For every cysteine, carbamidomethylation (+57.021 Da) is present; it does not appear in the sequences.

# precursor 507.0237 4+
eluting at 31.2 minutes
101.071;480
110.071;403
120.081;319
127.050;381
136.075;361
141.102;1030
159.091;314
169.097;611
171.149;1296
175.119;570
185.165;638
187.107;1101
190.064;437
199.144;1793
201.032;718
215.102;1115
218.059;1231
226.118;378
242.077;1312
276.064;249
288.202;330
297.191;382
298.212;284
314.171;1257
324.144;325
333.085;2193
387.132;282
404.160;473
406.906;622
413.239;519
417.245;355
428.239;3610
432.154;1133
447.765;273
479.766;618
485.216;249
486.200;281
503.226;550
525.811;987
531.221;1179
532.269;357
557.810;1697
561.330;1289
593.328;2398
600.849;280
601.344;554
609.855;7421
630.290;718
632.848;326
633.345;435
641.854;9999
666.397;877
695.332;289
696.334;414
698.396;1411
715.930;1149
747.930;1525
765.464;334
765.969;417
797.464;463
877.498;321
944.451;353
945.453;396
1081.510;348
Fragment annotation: 141.102 -> int(PA-CO); 169.097 -> int(PA); 171.149 -> int(VV-CO); 175.119 -> y1; 187.107 -> int(DV-CO); 190.064 -> a2; 199.144 -> int(VV); 215.102 -> int(DV); 218.059 -> b2; 226.118 -> int(PAG); 276.064 -> int(CD); 298.212 -> int(VVV); 314.171 -> int(DVV); 333.085 -> b3; 404.160 -> a4; 413.239 -> int(DVVV); 428.239 -> y12 3+; 432.154 -> b4; 447.765 -> y8-CH4SO 2+; 479.766 -> y8 2+; 503.226 -> a5; 525.811 -> y10-CH4SO 2+; 531.221 -> b5; 557.810 -> y10 2+; 561.330 -> y11-CH4SO 2+; 593.328 -> y11 2+; 609.855 -> y12-CH4SO 2+; 630.290 -> b6; 632.848 -> y12-H2O 2+; 633.345 -> y12-NH3 2+; 641.854 -> y12 2+; 666.397 -> y13-CH4SO 2+; 698.396 -> y13 2+; 715.930 -> y14-CH4SO 2+; 747.930 -> y14 2+; 765.464 -> y15-CH4SO 2+; 765.969 -> y15-CH4SO 2+ 13C; 797.464 -> y15 2+
Proposed peptides:
* GCDVVVIPAGVPRKPGM[Oxidation]TR, secure, 99%
Mods: oxidation on M17; Molecular formula: C86H149N27O25S2; Theoretical neutral mass: 2024.0659 Da; Mass error: -0.1 ppm; Backbone bonds with an ion: 10 of 18; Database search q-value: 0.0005; Protein match: Malate dehydrogenase, mitochondrial (MDH2, P40926); Organism: Homo sapiens

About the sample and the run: Sample: Homo sapiens. Sample details: material: right atrium biopsy; clinical group: mitral valve regurgitation; fraction: 2. The enzyme used for digestion was trypsin. Recorded with HCD fragmentation (instrument: Q Exactive).